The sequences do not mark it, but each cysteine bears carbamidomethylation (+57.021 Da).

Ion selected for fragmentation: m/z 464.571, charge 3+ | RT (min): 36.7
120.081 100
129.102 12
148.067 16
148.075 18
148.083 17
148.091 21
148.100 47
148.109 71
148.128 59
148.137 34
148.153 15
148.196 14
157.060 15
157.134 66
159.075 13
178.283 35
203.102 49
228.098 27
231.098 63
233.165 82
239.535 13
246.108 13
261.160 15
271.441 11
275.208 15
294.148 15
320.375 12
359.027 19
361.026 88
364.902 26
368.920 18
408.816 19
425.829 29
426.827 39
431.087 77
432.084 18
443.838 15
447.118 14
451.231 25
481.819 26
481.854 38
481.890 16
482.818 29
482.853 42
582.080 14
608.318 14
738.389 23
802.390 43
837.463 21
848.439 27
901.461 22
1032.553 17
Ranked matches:
* FLTEVGNSHIM[+15.9949]K, 90%
Chemical formula: C61H98N16O19S; Calculated monoisotopic mass: 1390.6915 Da; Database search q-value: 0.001; Protein match: Dual E2 ubiquitin-conjugating enzyme/E3 ubiquitin-protein ligase BIRC6 (BIRC6, Q9NR09); Position in protein: 3689-3700; Species: Homo sapiens; Order taken from the database: F1-L2, T3-E4, G6-I10, M11-K12
Interpreted peaks:
120.081,imm. F
129.102,y1-H2O
233.165,a2
261.160,b2
294.148,y2
451.231,y8++
738.389,y7-CH4SO
802.390,y7
837.463,y8-CH4SO
901.461,y8

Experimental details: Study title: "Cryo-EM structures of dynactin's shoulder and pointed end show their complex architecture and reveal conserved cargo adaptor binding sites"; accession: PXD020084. organism=Homo sapiens. Conditions of this sample: run type: fraction series; material: purified dynactin complex from brain; treatment: BS3 crosslinking; dose: 1.5 mM BS3; time: 2 hours crosslinking at 4 °C; extract: strong cation exchange crosslink enrichment; fraction: SCX fractions 16-17. Protease used: trypsin. The data come from Orbitrap Fusion Lumos.